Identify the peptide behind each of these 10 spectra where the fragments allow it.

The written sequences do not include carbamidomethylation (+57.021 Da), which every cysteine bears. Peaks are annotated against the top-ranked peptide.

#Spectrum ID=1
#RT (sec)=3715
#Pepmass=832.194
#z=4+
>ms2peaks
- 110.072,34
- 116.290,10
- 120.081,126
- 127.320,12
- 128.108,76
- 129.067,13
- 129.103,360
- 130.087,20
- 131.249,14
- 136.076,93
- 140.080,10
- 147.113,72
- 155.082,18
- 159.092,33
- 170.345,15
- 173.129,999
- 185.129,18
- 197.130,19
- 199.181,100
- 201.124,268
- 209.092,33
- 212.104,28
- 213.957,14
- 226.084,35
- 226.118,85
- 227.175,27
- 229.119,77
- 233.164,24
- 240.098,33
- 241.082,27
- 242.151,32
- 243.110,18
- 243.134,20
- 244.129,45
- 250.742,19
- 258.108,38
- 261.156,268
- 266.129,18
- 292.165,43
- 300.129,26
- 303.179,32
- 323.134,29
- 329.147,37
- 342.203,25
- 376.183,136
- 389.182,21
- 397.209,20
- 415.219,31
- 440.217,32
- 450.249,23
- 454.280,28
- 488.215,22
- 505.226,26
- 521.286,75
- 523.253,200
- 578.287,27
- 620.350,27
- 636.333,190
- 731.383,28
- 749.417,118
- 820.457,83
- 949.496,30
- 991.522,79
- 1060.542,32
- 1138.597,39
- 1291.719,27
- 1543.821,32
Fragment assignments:
m/z 147.11: y1 +K
m/z 261.16: y2 +N
m/z 376.18: y3 +D
m/z 523.25: y4 +F
m/z 636.33: y5 +I
m/z 749.42: y6 +L
m/z 820.46: y7 +A
m/z 949.50: y8 +E
m/z 201.12: b2 +SI
m/z 415.22: b4 +VD
m/z 578.29: b5 +Y
m/z 129.10: y1-18
m/z 130.09: y1-17
m/z 244.13: y2-17
m/z 1060.54: y9-17
m/z 397.21: b4-18
m/z 173.13: a2
m/z 185.13: AL internal
m/z 199.18: LL-28 internal
m/z 212.10: PN internal
m/z 227.18: LL internal
m/z 229.12: LD internal
m/z 240.10: EQ-18 internal
m/z 242.15: QL internal
m/z 243.13: LE internal
m/z 258.11: EQ internal
m/z 292.17: YK internal
m/z 329.15: QEA internal
m/z 342.20: LDL internal
m/z 440.22: PNLD internal
m/z 110.07: imm(H)
m/z 120.08: imm(F)
m/z 136.08: imm(Y)
ID: SIVDYKPNLDLLEQQHQLIQEALIFDNK isolated at M+1 (85%)
Theoretical neutral mass: 3323.7402 Da | Cleavages seen: 11 of 27 | Protein's organism: Homo sapiens | Residues whose order the peaks leave open: S1-I2, V3-D4, K6-Q20

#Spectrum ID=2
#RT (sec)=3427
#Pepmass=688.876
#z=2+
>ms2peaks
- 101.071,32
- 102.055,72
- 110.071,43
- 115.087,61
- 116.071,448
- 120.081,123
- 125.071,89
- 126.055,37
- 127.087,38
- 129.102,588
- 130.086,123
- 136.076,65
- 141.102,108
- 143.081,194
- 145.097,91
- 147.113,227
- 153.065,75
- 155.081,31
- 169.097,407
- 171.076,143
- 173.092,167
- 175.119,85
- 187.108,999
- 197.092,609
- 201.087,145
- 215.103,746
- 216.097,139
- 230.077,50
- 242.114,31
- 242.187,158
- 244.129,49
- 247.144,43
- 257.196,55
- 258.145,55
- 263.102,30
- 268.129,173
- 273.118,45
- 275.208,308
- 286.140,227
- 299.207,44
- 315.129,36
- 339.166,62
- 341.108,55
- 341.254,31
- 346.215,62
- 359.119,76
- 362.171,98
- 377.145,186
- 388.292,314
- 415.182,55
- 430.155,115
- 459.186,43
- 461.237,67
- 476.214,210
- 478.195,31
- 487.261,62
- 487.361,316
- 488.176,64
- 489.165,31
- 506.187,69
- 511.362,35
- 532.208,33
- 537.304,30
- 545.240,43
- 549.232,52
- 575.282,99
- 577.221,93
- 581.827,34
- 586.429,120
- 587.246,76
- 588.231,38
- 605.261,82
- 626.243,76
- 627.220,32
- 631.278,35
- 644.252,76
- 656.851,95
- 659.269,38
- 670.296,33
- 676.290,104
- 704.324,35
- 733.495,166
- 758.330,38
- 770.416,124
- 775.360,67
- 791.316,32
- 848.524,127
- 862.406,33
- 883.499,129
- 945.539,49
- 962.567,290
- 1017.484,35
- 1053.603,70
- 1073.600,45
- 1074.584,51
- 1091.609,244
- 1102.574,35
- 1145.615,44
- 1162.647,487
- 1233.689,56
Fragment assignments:
m/z 147.11: y1 +K
m/z 275.21: y2 +K
m/z 388.29: y3 +L
m/z 487.36: y4 +V
m/z 586.43: y5 +V
m/z 733.50: y6 +F
m/z 848.52: y7 +D
m/z 962.57: y8 +N
m/z 1091.61: y9 +E
m/z 1162.65: y10 +A
m/z 581.83: y10^2
m/z 1233.69: y11 +A
m/z 215.10: b2 +[Acetyl]-TA
m/z 286.14: b3 +A
m/z 415.18: b4 +E
m/z 644.25: b6 +ND
m/z 791.32: b7 +F
m/z 129.10: y1-18
m/z 130.09: y1-17
m/z 257.20: y2-18
m/z 945.54: y8-17
m/z 1073.60: y9-18
m/z 1074.58: y9-17
m/z 537.30: y9-18^2
m/z 1145.62: y10-17
m/z 197.09: b2-18
m/z 268.13: b3-18
m/z 626.24: b6-18
m/z 627.22: b6-17
m/z 116.07: a1
m/z 187.11: a2
m/z 258.15: a3
m/z 115.09: AA-28 internal
m/z 143.08: AA internal
m/z 173.09: AE-28 internal
m/z 201.09: AE internal
m/z 230.08: ND internal
m/z 242.19: LK internal
m/z 247.14: FV internal
m/z 263.10: DF internal
m/z 315.13: AEN internal
m/z 341.11: END-18 internal
m/z 341.25: VLK internal
m/z 346.22: FVV internal
m/z 359.12: END internal
m/z 362.17: DFV internal
m/z 377.15: NDF internal
m/z 430.16: AEND internal
m/z 461.24: DFVV internal
m/z 476.21: NDFV internal
m/z 506.19: ENDF internal
m/z 102.06: imm(E)
m/z 120.08: imm(F)
ID: [Acetyl]-TAAENDFVVLKK (99%)
Theoretical neutral mass: 1375.7347 Da | Cleavages seen: 11 of 11 | Protein's organism: Homo sapiens | Residues whose order the peaks leave open: none

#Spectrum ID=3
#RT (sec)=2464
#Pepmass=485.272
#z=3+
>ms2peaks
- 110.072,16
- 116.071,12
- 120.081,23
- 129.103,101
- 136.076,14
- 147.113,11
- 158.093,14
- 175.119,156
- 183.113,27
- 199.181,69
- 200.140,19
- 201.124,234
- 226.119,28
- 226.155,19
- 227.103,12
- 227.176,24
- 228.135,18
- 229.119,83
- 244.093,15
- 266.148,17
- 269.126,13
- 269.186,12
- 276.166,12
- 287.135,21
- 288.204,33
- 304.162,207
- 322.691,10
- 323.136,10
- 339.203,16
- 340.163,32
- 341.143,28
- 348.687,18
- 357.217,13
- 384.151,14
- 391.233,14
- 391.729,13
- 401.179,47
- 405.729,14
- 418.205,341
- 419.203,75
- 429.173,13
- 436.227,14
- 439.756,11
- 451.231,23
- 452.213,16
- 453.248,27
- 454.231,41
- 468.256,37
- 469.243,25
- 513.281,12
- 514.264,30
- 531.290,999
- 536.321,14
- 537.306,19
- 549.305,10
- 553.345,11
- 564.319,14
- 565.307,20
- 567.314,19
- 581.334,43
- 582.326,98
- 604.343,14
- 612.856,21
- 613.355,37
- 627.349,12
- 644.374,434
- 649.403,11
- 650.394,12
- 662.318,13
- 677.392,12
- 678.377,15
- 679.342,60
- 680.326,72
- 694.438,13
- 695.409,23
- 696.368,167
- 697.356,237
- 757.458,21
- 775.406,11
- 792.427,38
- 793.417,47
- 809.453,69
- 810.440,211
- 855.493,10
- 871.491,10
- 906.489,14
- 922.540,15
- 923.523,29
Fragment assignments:
m/z 175.12: y1 +R
m/z 304.16: y2 +E
m/z 418.21: y3 +N
m/z 531.29: y4 +I
m/z 266.15: y4^2
m/z 644.37: y5 +L
m/z 322.69: y5^2
m/z 757.46: y6 +L
m/z 549.31: y9^2 +PQN[Deamidated]
m/z 613.36: y10^2 +K
m/z 229.12: b2 +DL
m/z 357.22: b3 +K
m/z 582.33: b5 +PQ
m/z 697.36: b6 +N[Deamidated]
m/z 810.44: b7 +L
m/z 923.52: b8 +L
m/z 158.09: y1-17
m/z 287.14: y2-17
m/z 401.18: y3-17
m/z 513.28: y4-18
m/z 514.26: y4-17
m/z 627.35: y5-17
m/z 604.34: y10-18^2
m/z 339.20: b3-18
m/z 564.32: b5-18
m/z 679.34: b6-18
m/z 680.33: b6-17
m/z 792.43: b7-18
m/z 793.42: b7-17
m/z 906.49: b8-17
m/z 567.31: b10-17^2
m/z 201.12: a2
m/z 199.18: LL-28 internal
m/z 200.14: IN-28 internal
m/z 226.12: PQ internal
m/z 226.16: KP internal
m/z 227.18: LL internal
m/z 228.14: IN internal
m/z 244.09: QN[Deamidated] internal
m/z 454.23: PQN[Deamidated]L internal
m/z 469.24: KPQN[Deamidated] internal
ID: DLKPQN[Deamidated]LLINER (90%); DLKPQ[Deamidated]NLLINER (10%)
These differ only in where the modification sits.
Theoretical neutral mass: 1452.7936 Da | Cleavages seen: 9 of 11 | Residues whose order the peaks leave open: D1-L2, P4-Q5

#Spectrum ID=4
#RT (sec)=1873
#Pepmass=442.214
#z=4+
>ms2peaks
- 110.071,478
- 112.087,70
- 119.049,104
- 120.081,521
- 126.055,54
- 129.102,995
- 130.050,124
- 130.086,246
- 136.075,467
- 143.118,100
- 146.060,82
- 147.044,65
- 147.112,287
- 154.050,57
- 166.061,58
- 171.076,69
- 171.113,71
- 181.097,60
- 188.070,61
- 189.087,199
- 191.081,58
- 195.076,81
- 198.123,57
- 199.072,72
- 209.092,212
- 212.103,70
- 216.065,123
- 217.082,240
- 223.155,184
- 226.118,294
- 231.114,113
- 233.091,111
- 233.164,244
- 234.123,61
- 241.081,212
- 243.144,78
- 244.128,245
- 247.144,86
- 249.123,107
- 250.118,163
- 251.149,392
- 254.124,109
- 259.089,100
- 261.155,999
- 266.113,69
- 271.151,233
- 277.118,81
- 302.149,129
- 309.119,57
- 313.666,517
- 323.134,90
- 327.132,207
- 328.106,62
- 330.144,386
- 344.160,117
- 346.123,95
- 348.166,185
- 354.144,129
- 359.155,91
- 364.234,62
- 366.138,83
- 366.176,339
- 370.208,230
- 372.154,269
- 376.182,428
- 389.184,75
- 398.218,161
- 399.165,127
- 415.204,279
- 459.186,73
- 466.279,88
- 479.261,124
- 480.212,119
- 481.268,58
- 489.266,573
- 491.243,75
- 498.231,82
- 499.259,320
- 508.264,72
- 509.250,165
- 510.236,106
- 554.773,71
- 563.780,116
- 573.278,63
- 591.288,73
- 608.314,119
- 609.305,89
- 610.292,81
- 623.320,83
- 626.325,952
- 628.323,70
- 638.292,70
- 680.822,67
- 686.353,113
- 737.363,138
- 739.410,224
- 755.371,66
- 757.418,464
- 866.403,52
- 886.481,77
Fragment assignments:
m/z 147.11: y1 +K
m/z 261.16: y2 +N
m/z 376.18: y3 +N[Deamidated]
m/z 489.27: y4 +I
m/z 626.33: y5 +H
m/z 313.67: y5^2
m/z 739.41: y6 +I
m/z 370.21: y6^2
m/z 247.14: y6^3
m/z 886.48: y7 +F
m/z 508.26: y8^2 +E
m/z 680.82: y11^2 +SEE
m/z 129.10: y1-18
m/z 130.09: y1-17
m/z 243.14: y2-18
m/z 244.13: y2-17
m/z 359.16: y3-17
m/z 499.26: y8-18^2
m/z 563.78: y9-18^2
m/z 389.18: b3-17
m/z 250.12: a2
m/z 189.09: SE-28 internal
m/z 199.07: SE-18 internal
m/z 217.08: SE internal
m/z 223.16: IH-28 internal
m/z 249.12: EF-28 internal
m/z 251.15: IH internal
m/z 277.12: EF internal
m/z 346.12: SEE internal
m/z 364.23: IHI internal
m/z 366.18: HIN[Deamidated] internal
m/z 398.22: FIH internal
m/z 479.26: IHIN[Deamidated] internal
m/z 110.07: imm(H)
m/z 120.08: imm(F)
m/z 136.08: imm(Y)
ID: NYKSEEEFIHIN[Deamidated]NK (98%)
Theoretical neutral mass: 1764.8319 Da | Cleavages seen: 9 of 13 | Protein's organism: Homo sapiens | Residues whose order the peaks leave open: N1-K3, S4-E6

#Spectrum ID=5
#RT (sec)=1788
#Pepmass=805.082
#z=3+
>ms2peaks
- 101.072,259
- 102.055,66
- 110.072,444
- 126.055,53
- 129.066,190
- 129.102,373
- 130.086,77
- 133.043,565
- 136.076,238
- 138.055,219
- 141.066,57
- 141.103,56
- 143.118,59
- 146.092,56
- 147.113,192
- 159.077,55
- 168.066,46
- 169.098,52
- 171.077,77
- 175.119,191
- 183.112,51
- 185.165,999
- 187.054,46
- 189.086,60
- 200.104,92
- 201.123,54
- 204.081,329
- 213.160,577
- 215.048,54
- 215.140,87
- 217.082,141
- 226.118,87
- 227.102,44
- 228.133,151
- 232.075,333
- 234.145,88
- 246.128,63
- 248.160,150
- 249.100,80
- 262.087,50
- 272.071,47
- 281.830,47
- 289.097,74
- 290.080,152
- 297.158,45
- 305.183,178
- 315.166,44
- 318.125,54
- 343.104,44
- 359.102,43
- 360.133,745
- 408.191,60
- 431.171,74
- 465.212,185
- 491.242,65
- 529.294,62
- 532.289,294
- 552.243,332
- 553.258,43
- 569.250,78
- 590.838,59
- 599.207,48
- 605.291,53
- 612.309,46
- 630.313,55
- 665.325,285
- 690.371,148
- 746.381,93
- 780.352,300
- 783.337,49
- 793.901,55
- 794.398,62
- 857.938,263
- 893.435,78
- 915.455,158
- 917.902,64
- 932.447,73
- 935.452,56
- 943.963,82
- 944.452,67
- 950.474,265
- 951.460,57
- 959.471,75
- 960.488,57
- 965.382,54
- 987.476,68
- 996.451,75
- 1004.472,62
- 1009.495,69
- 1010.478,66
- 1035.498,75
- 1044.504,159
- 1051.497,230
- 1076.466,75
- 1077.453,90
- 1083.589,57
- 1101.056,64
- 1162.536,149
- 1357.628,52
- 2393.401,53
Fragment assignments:
m/z 147.11: y1 +K
m/z 234.15: y2 +S
m/z 305.18: y3 +A
m/z 491.24: y5 +GE
m/z 246.13: y5^2
m/z 605.29: y6 +N
m/z 959.47: y10
m/z 793.90: y15^2
m/z 857.94: y17^2 +GA
m/z 915.46: y18^2 +N[Deamidated]
m/z 943.96: y19^2 +G
m/z 987.48: y20^2 +S
m/z 1044.50: y21^2 +N
m/z 1101.06: y22^2 +I
m/z 213.16: b2 +LV
m/z 129.10: y1-18
m/z 130.09: y1-17
m/z 935.45: y19-17^2
m/z 1035.50: y21-18^2
m/z 185.17: a2
m/z 228.13: GAV internal
m/z 297.16: INS-18 internal
m/z 315.17: INS internal
m/z 102.06: imm(E)
m/z 794.40: y15^2 isotope
ID: LVINSGN[Deamidated]GAVEDRKPSGLNGEASK (99%)
Theoretical neutral mass: 2412.2245 Da | Cleavages seen: 13 of 23 | Protein's organism: Homo sapiens | Residues whose order the peaks leave open: L1-V2, G8-A9, V10-K14, P15-L18, G20-E21

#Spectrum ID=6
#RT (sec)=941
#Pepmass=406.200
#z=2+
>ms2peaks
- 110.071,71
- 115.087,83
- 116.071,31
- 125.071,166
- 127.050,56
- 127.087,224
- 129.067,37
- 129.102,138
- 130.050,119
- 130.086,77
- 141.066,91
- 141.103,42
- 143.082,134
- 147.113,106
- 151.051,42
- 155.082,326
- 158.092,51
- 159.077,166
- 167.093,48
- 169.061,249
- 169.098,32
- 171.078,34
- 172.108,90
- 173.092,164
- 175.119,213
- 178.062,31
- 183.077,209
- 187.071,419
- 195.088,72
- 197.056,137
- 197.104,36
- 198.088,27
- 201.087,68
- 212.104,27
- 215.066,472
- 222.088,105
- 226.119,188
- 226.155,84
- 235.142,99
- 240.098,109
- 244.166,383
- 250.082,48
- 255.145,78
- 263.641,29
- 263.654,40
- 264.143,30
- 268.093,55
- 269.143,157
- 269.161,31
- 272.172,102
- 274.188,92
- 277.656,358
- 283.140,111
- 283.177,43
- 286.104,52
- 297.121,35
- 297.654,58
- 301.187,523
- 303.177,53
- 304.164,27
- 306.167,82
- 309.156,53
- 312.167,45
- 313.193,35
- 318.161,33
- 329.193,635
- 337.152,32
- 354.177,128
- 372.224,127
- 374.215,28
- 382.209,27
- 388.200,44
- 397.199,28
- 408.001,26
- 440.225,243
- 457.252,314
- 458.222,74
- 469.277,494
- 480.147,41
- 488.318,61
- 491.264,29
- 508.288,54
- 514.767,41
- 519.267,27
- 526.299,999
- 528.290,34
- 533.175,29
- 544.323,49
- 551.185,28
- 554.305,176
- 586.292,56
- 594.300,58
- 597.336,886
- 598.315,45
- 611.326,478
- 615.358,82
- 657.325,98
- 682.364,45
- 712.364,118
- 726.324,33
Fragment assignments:
m/z 147.11: y1 +K
m/z 244.17: y2 +P
m/z 301.19: y3 +G
m/z 372.22: y4 +A
m/z 469.28: y5 +P
m/z 235.14: y5^2
m/z 526.30: y6 +G
m/z 263.65: y6^2
m/z 597.34: y7 +A
m/z 712.36: y8 +D
m/z 215.07: b2 +[Acetyl]-GD
m/z 286.10: b3 +A
m/z 129.10: y1-18
m/z 130.09: y1-17
m/z 226.16: y2-18
m/z 283.18: y3-18
m/z 197.06: b2-18
m/z 268.09: b3-18
m/z 187.07: a2
m/z 397.20: parent-18^2
m/z 226.12: AGP internal
m/z 283.14: GPAG internal
ID: [Acetyl]-GDAGPAGPK (99%)
Theoretical neutral mass: 810.3872 Da | Cleavages seen: 8 of 8 | Protein's organism: Homo sapiens | Residues whose order the peaks leave open: none

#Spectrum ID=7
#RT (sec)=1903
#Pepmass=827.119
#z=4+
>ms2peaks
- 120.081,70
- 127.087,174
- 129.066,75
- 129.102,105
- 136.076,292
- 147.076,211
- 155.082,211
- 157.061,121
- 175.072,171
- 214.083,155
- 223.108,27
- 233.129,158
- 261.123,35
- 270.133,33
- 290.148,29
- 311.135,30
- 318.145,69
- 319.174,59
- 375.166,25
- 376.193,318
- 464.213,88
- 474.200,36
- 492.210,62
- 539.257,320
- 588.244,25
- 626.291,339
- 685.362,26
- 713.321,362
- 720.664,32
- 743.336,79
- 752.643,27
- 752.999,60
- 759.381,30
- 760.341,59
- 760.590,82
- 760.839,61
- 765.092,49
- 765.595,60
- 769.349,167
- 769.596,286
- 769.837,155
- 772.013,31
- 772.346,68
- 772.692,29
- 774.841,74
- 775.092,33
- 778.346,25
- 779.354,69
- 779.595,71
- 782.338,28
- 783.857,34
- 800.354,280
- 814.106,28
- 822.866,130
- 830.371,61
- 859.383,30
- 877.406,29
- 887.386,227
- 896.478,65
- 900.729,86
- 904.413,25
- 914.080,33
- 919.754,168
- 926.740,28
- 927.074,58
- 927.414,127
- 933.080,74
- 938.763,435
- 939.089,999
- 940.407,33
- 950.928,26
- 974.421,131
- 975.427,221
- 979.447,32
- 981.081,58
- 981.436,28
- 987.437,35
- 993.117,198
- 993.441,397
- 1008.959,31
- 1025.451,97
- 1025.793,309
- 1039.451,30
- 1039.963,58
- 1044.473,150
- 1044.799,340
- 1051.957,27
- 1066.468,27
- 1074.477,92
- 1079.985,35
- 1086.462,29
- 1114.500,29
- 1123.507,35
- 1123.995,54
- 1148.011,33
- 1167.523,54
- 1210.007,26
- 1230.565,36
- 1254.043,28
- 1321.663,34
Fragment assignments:
m/z 319.17: y3 +SGR
m/z 376.19: y4 +G
m/z 539.26: y5 +Y
m/z 270.13: y5^2
m/z 626.29: y6 +S
m/z 713.32: y7 +S
m/z 800.35: y8 +S
m/z 887.39: y9 +S
m/z 974.42: y10 +S
m/z 588.24: y13^2 +GGS
m/z 1074.48: y22^2
m/z 1148.01: y23^2 +F
m/z 900.73: y27^3
m/z 919.75: y28^3 +G
m/z 938.76: y29^3 +G
m/z 993.12: y30^3 +Y
m/z 769.35: y31^4 +P
m/z 1044.47: y32^3 +G
m/z 175.07: b2 +SS
m/z 492.21: b5 +GPY
m/z 927.41: b18^2
m/z 1025.45: b32^3
m/z 261.12: y5-18^2
m/z 782.34: y8-18
m/z 157.06: b2-18
m/z 214.08: b3-18
m/z 311.14: b4-18
m/z 474.20: b5-18
m/z 1114.50: b23-17^2
m/z 147.08: a2
m/z 464.21: a5
m/z 822.87: parent-17^4
m/z 127.09: GP-28 internal
m/z 155.08: GP internal
m/z 318.15: GPY internal
m/z 375.17: GPYG internal
m/z 120.08: imm(F)
m/z 136.08: imm(Y)
m/z 769.60: y31^4 isotope
m/z 939.09: y29^3 isotope
m/z 1025.79: b32^3 isotope
m/z 1044.80: y32^3 isotope
ID: SSGPYGGGGQYFAKPRN[Deamidated]QGGYGGSSSSSSYGSGR (55%); SSGPYGGGGQYFAKPRNQ[Deamidated]GGYGGSSSSSSYGSGR (35%); SSGPYGGGGQ[Deamidated]YFAKPRNQGGYGGSSSSSSYGSGR (5%)
These differ only in where the modification sits.
Protein's organism: Homo sapiens

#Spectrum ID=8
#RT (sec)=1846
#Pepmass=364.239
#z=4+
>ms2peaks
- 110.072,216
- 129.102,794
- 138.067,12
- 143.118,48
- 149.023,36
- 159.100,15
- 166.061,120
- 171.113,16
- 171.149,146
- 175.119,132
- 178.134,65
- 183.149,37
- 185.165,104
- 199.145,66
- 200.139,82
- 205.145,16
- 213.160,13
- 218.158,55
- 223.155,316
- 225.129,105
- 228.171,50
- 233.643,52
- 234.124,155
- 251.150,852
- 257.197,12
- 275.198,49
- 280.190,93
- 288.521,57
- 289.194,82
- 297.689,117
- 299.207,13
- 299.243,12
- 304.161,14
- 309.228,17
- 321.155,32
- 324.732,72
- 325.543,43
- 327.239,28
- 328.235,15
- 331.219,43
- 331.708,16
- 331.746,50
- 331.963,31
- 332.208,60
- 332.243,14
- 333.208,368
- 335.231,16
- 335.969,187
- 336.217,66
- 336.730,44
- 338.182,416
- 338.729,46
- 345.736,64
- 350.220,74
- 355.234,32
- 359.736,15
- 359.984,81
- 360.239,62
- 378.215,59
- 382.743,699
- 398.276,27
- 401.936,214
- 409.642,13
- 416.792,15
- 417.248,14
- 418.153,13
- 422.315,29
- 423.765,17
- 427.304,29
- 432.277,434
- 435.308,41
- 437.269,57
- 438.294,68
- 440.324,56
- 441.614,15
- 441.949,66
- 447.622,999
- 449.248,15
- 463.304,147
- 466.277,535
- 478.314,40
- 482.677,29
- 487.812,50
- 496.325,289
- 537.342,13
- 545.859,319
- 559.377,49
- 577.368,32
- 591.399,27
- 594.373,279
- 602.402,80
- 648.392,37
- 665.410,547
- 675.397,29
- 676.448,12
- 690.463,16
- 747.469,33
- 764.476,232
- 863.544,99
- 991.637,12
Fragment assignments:
m/z 175.12: y1 +R
m/z 338.18: y2 +Y
m/z 466.28: y3 +K
m/z 233.64: y3^2
m/z 594.37: y4 +K
m/z 297.69: y4^2
m/z 665.41: y5 +A
m/z 333.21: y5^2
m/z 764.48: y6 +V
m/z 382.74: y6^2
m/z 863.54: y7 +V
m/z 432.28: y7^2
m/z 288.52: y7^3
m/z 991.64: y8 +K
m/z 496.33: y8^2
m/z 331.22: y8^3
m/z 545.86: y9^2 +V
m/z 602.40: y10^2 +I
m/z 401.94: y10^3
m/z 447.62: y11^3 +H
m/z 335.97: y11^4
m/z 251.15: b2 +LH
m/z 463.30: b4 +IV
m/z 591.40: b5 +K
m/z 690.46: b6 +V
m/z 345.74: b6^2
m/z 321.16: y2-17
m/z 449.25: y3-17
m/z 225.13: y3-17^2
m/z 423.77: y7-17^2
m/z 487.81: y8-17^2
m/z 537.34: y9-17^2
m/z 336.73: b6-18^2
m/z 223.16: a2
m/z 435.31: a4
m/z 359.74: parent-18^4
m/z 359.98: parent-17^4
m/z 143.12: VA-28 internal
m/z 171.11: VA internal
m/z 171.15: VV-28 internal
m/z 185.17: IV-28 internal
m/z 199.15: VV internal
m/z 200.14: AK internal
m/z 213.16: IV internal
m/z 228.17: VK internal
m/z 257.20: KK internal
m/z 299.21: VAK internal
m/z 327.24: VKV internal
m/z 328.24: AKK internal
m/z 350.22: HIV internal
m/z 398.28: KVVA internal
m/z 427.30: VAKK internal
m/z 440.32: IVKV internal
m/z 478.31: HIVK internal
m/z 110.07: imm(H)
m/z 336.22: y11^4 isotope
m/z 360.24: parent-17^4 isotope
ID: LHIVKVVAKKYR (99%)
Theoretical neutral mass: 1452.9293 Da | Cleavages seen: 11 of 11 | Protein's organism: Homo sapiens | Residues whose order the peaks leave open: none

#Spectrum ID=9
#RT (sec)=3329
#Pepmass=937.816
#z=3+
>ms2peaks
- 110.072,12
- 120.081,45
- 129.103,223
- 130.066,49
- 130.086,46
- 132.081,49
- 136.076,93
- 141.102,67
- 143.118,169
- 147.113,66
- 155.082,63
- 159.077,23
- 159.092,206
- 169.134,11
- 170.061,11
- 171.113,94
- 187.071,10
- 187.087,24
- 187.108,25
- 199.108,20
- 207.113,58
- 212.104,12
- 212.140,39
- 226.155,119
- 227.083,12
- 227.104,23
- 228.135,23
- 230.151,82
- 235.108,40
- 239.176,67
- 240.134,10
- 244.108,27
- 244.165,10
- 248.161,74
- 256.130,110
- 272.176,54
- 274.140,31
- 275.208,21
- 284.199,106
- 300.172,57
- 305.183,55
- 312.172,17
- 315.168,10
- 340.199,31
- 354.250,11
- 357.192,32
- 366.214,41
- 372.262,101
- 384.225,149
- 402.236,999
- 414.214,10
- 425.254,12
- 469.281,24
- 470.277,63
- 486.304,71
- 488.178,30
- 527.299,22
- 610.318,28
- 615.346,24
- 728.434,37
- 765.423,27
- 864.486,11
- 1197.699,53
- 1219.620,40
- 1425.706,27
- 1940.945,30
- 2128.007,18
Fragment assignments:
m/z 147.11: y1 +K
m/z 248.16: y2 +T
m/z 305.18: y3 +G
m/z 402.24: y4 +P
m/z 171.11: b2 +GI
m/z 284.20: b3 +I
m/z 470.28: b4 +W
m/z 527.30: b5 +G
m/z 129.10: y1-18
m/z 130.09: y1-17
m/z 230.15: y2-18
m/z 384.23: y4-18
m/z 143.12: a2
m/z 155.08: PG internal
m/z 159.08: GT internal
m/z 187.07: GE internal
m/z 212.10: NP internal
m/z 226.16: PK internal
m/z 244.11: WG internal
m/z 256.13: PGT internal
m/z 272.18: IW-28 internal
m/z 300.17: IW internal
m/z 340.20: NPK internal
m/z 354.25: PKK internal
m/z 357.19: IWG internal
m/z 488.18: WGED internal
m/z 136.08: imm(Y)
m/z 159.09: imm(W)
ID: GIIWGEDTLM[Oxidation]EYLENPKKYIPGTK (90%)
Theoretical neutral mass: 2810.4201 Da | Cleavages seen: 8 of 23 | Protein's organism: Homo sapiens | Residues whose order the peaks leave open: G1-I2, E6-I20

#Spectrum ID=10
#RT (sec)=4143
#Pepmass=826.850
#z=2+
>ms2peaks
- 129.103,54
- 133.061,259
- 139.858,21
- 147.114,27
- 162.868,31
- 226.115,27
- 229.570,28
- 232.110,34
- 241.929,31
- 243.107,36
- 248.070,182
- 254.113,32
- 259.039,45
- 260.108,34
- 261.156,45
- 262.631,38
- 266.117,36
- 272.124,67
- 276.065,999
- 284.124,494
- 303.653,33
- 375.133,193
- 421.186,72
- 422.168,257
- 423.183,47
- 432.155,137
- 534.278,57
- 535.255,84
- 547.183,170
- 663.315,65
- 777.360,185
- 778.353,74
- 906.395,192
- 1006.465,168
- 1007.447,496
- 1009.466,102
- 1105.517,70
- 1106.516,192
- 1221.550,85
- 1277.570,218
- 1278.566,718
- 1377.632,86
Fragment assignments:
m/z 147.11: y1 +K
m/z 261.16: y2 +N
m/z 421.19: y3 +C
m/z 534.28: y4 +I
m/z 663.32: y5 +Q[Deamidated]
m/z 777.36: y6 +N
m/z 906.40: y7 +E
m/z 1007.45: y8 +T
m/z 1106.52: y9 +V
m/z 1221.55: y10 +D
m/z 1278.57: y11 +G
m/z 1377.63: y12 +V
m/z 276.07: b2 +DC
m/z 375.13: b3 +V
m/z 432.16: b4 +G
m/z 547.18: b5 +D
m/z 129.10: y1-18
m/z 248.07: a2
m/z 232.11: CV-28 internal
m/z 260.11: CV internal
m/z 272.12: VGD internal
ID: DCVGDVTENQ[Deamidated]ICNK (85%); DCVGDVTENQICN[Deamidated]K (10%)
These differ only in where the modification sits.
Theoretical neutral mass: 1651.6818 Da | Cleavages seen: 12 of 13 | Protein's organism: Homo sapiens | Residues whose order the peaks leave open: D1-C2

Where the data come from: Taxonomy: Homo sapiens. Enzymatic digestion was performed using trypsin. Fragmentation by HCD.